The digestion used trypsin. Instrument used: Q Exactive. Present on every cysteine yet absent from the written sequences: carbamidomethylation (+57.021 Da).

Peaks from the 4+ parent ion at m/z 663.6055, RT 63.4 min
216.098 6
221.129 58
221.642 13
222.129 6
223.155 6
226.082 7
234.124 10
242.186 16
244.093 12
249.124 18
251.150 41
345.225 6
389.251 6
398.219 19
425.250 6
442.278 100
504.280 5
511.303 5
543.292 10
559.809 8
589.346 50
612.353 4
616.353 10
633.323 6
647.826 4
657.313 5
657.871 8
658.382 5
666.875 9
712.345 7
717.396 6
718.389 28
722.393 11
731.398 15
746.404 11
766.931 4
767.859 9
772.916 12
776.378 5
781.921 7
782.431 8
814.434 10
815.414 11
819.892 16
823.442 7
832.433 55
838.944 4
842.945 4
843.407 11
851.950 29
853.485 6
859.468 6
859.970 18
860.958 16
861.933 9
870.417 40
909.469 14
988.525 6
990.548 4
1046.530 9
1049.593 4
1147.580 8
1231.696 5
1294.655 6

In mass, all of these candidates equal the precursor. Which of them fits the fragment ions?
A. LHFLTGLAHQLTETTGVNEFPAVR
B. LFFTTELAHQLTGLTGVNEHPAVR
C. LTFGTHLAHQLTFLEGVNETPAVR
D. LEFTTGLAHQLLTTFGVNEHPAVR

Result: A, LHFLTGLAHQLTETTGVNEFPAVR. Match counts for b and y ions: 19 for A, 4 for B, 5 for C and 3 for D.

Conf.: confident, 99%
Peak identities: {"216.10": "int(NE-CO)", "221.64": "y4(2+)", "223.16": "a2", "226.08": "int(NE-H2O)", "244.09": "int(NE)", "251.15": "b2", "345.23": "y3", "398.22": "b3", "425.25": "y4-NH3", "442.28": "y4", "511.30": "b4", "559.81": "b10(2+)", "589.35": "y5", "612.35": "b5", "616.35": "b11(2+)", "657.87": "b12-H2O(2+)", "658.38": "b12-H2O(2+) M+1", "666.88": "b12(2+)", "718.39": "y6", "722.39": "b13-H2O(2+)", "731.40": "b13(2+)", "772.92": "b14-H2O(2+)", "781.92": "b14(2+)", "782.43": "b14(2+) M+1", "823.44": "b15-H2O(2+)", "832.43": "y7", "851.95": "b16-H2O(2+)", "860.96": "b16(2+)", "988.53": "y9", "990.55": "b9", "1231.70": "b11"}